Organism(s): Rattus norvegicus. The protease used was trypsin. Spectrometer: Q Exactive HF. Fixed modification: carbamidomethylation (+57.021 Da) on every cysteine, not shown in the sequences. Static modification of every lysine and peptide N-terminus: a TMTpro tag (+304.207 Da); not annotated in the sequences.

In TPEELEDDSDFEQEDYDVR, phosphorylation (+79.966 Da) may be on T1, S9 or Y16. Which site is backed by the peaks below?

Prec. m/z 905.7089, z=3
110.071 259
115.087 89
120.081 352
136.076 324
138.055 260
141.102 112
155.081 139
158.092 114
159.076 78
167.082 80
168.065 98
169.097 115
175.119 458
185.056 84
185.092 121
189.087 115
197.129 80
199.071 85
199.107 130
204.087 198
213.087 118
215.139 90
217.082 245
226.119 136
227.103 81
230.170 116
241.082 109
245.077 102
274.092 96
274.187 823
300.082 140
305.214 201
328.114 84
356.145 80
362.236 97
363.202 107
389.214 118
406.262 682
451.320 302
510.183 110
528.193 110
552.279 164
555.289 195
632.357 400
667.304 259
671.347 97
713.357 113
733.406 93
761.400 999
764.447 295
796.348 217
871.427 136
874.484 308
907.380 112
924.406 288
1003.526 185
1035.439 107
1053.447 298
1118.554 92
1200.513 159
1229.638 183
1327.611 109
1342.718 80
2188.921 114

The modification is on S9: TPEELEDDS[Phospho]DFEQEDYDVR. The evidence from y5 at 667.304, y7 at 924.406 and y8 at 1053.447 fits S9 and not Y16. Agreement with b1 at 406.262, b3 at 632.357 and b4 at 761.400 is found for S9 but not for T1.

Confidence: confident, 99%
Ions assigned:
- 761.40: b4
- 274.19: y2
- 406.26: b1
- 175.12: y1
- 632.36: b3
- 120.08: imm F
- 136.08: imm Y
- 874.48: b5
- 1053.45: y8
- 924.41: y7
- 667.30: y5
- 217.08: int ED-28
- 796.35: y6
- 305.21: cleaved tag
- 1003.53: b6
- 552.28: y4
- 1200.51: y9
- 199.11: int PE-28
- 389.21: y3
- 158.09: y1-17
- 907.38: y7-17
- 1035.44: y8-18
- 245.08: int ED
- 733.41: a4
- 1118.55: b7
- 227.10: int PE
- 356.15: int PEE